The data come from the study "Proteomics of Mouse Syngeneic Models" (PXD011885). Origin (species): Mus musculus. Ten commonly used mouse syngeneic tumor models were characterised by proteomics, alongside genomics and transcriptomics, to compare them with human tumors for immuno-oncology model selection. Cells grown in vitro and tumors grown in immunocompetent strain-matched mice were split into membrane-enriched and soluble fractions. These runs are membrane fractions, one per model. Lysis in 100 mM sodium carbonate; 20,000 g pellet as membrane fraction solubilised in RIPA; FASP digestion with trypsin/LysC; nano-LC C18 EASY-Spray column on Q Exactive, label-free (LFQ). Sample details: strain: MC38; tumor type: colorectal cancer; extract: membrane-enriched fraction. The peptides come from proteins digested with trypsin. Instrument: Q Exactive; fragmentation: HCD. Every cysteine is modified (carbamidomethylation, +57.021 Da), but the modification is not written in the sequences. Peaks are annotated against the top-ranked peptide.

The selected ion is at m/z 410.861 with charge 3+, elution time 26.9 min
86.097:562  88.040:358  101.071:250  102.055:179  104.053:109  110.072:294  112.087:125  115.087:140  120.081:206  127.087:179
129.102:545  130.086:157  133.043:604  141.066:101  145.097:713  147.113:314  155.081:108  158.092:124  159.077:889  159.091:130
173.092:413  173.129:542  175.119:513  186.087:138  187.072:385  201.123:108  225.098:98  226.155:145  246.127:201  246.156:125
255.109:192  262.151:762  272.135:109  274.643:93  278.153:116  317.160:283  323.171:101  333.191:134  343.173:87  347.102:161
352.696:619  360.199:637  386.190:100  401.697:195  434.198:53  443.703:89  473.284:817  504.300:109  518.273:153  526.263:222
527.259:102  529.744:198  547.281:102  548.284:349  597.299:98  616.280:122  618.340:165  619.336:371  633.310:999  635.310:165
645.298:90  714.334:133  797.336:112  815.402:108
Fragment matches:
  86.097 imm(L/I)
  88.040 imm(D)
  110.072 imm(H)
  112.087 imm(R-NH3)
  145.097 a2
  155.081 b2-H2O
  158.092 y1-NH3
  173.092 b2
  175.119 y1
  262.151 y2
  386.190 y7^2
  434.198 y4
  443.703 y8^2
  529.744 y10^2
  547.281 y5
Match: TAATDHSLGDSR (0.99)
Calculated mass: 1229.5636 Da; Matched intensity: 27%; Bond coverage: 7 of 11; Measured neutral mass: 1229.561 Da